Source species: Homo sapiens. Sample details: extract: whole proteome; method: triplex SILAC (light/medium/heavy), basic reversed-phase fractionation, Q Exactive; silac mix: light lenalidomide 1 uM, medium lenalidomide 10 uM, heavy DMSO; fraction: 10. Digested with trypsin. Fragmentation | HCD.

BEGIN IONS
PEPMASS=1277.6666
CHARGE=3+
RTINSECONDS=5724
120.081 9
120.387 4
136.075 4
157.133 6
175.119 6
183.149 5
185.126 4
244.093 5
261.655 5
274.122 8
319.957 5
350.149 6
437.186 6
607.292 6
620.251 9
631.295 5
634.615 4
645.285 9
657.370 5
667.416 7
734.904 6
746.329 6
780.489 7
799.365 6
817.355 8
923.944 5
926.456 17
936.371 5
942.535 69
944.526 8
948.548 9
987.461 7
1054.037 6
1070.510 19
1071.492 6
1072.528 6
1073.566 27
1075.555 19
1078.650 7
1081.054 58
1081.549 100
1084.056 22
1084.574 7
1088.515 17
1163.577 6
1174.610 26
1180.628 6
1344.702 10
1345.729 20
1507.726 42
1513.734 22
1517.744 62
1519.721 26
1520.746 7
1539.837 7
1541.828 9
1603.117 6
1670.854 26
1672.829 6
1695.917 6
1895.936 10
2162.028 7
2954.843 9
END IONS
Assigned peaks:
175.119 y1
942.535 y9
1073.566 y10
1174.610 y11
1344.702 y13
1895.936 y18
1081.054 y21²⁺
185.126 b2
667.416 b6
780.489 b7
1078.650 b10
1539.837 b14
1670.854 b15
1072.528 y21-NH3²⁺
948.548 b9-NH3
157.133 a2
350.149 internal FAM
645.285 internal PPATYD
120.081 Imm-F
136.075 Imm-Y
1081.549 y21²⁺ M+1
Likeliest peptide: ALLLQQLQGLDQFAMPPATYDTAGLTMPTATLGNLR
How sure: probable
Also possible: -
Modifications: none
Elemental formula: C170H276N44O52S2
Error: +0.9 ppm
Share of listed intensity explained: 47%
Bonds covered: 12 of 35
Species: Homo sapiens
Observed mass: 3829.978 Da
Order taken from the database: A1-L2, L3-Q6, Q8-L10, D11-A14, P16-A18, T19-A23, G24-L25, P28-L35